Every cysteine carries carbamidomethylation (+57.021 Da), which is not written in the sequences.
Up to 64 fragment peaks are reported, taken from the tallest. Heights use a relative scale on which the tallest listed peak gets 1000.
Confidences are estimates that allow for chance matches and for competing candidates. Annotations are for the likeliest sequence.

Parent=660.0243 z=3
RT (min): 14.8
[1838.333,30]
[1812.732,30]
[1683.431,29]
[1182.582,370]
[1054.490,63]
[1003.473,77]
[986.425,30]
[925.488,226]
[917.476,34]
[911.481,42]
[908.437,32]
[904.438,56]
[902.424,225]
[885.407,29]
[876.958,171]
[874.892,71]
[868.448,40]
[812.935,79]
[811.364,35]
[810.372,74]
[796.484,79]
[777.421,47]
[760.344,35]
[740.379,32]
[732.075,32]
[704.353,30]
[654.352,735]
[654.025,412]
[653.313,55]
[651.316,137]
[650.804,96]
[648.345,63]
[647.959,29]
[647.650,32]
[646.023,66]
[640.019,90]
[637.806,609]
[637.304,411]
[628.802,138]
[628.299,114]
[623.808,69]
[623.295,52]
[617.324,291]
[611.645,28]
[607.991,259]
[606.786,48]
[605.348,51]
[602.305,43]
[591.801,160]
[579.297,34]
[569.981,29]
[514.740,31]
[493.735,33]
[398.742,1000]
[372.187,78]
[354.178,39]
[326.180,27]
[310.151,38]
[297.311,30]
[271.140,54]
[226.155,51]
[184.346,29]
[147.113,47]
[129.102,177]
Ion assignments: 796.484 = y_7; 398.742 = y_7^2; 605.348 = y_11^2; 777.421 = y_15^2; 812.935 = y_16^2 +A; 876.958 = y_17^2 +Q; 925.488 = y_18^2 +P; 617.324 = y_18^3; 226.155 = b_2 +KP; 1182.582 = b_12; 591.801 = b_12^2; 740.379 = b_15^2 +PSL; 326.180 = y_3-NH3; 868.448 = y_17-NH3^2; 654.025 = precursor-H2O^3; 654.352 = precursor-NH3^3; 354.178 = internal PQAG
First choice: KPQAGTGEAARDPSLRPAR
ID confidence: high, 90%
PTMs: none
Calculated mass: 1977.0504 Da
Precursor error: +0.3 ppm
Precursor neutral mass: 1977.051 Da
Residues whose order the peaks leave open: G5-E8, A9-D12, P13-L15, R16-R19

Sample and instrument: The sample: run type: standard. The fragments were produced by HCD. The sample consists of synthetic peptides.